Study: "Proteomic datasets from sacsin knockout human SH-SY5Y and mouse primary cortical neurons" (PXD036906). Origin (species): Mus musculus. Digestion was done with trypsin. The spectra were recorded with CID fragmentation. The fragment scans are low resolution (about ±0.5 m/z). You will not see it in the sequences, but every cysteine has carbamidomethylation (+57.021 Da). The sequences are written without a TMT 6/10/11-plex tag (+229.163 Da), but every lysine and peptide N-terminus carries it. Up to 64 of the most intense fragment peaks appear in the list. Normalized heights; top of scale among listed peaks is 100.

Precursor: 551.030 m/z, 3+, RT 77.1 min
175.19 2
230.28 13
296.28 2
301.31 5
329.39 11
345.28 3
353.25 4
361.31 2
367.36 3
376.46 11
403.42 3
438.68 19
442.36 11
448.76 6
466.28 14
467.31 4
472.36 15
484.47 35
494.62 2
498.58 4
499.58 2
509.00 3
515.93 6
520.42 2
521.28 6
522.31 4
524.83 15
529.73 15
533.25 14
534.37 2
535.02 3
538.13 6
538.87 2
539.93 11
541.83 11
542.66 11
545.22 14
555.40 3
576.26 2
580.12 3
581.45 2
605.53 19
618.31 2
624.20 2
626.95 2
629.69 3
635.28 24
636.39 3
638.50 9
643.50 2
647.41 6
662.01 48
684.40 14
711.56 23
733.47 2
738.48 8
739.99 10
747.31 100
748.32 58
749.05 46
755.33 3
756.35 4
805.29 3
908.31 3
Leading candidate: VLIEAYKK
Reliability: confident
Modified residues: only the fixed ones | Elemental formula: C70[13C]12H138N13[15N]3O18 | Calculated mass: 1650.0689 Da | Explained intensity: 27% | Bond coverage: 6 of 7 | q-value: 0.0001 | Protein: E3 ubiquitin-protein ligase UBR2 (Ubr2, Q6WKZ8) | Protein positions: 561-568
Ion assignments: 301.31: a1 | 329.39: b1 | 376.46: y1 | 442.36: b2 | 484.47: y4 2+ | 539.93: y5-H2O 2+ | 545.22: precursor-H2O 3+ | 555.40: b3 | 605.53: y6 2+ | 638.50: b7 2+ | 662.01: y7 2+ | 684.40: b4 | 733.47: y2